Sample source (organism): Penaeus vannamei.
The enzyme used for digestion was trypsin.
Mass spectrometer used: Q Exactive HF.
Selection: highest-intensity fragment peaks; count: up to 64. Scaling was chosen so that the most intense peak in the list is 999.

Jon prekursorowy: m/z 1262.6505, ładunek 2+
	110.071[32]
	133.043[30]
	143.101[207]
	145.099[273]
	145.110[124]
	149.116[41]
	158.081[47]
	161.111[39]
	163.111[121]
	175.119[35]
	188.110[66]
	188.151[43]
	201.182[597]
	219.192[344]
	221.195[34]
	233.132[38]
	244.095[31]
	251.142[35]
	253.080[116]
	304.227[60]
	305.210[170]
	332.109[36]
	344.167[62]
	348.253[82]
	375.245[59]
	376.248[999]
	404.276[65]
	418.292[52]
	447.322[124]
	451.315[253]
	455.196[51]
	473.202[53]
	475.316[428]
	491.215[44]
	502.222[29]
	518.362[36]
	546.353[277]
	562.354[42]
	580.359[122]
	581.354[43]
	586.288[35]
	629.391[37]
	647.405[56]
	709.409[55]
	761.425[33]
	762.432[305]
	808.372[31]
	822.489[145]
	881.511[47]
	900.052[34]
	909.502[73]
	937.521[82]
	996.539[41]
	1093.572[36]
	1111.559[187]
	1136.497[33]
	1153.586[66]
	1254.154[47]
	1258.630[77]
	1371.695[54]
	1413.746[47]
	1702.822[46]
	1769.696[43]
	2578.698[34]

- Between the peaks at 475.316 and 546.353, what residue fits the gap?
  The separation is 71.037, consistent with alanine (A) at residue mass 71.037.

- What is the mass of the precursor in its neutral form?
  A neutral mass of 2523.286 Da follows from (m/z − 1.00728) × 2.

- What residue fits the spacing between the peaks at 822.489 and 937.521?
  The step is 115.032; aspartate (D) has residue mass 115.027 and matches it.

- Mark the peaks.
  332.109 [int(SED)] | 348.253 [a1] | 376.248 [b1] | 447.322 [a2] | 451.315 [y1] | 475.316 [b2] | 518.362 [a3] | 546.353 [b3] | 562.354 [y2-18] | 580.359 [y2] | 629.391 [b4-18] | 647.405 [b4] | 709.409 [y3] | 762.432 [b5] | 822.489 [y4] | 881.511 [a6] | 909.502 [b6] | 937.521 [y5] | 996.539 [b7] | 1111.559 [b8] | 1153.586 [y7] | 1254.154 [prec-17(2+)] | 1258.630 [b9] | 1371.695 [b10] | 1413.746 [y9] | 1702.822 [b13]

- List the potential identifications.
    [+304.2054]-AVATDFSDFLSEDLEEK[+304.2054] | 99%

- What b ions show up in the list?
  b1, b2, b3, b4, b5, b6, b7, b8, b9, b10 and b13.

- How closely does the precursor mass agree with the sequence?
  Theoretical m/z 1262.6494; mass error +0.9 ppm.

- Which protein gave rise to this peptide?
  procollagen-proline 4-dioxygenase (C7M84_002584, A0A3R7PVX0), residues 218 to 234.

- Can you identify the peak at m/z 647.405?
  Ion: b4. m/z: 647.405. Corresponds to the first 4 residues (AVAT), charge 1+.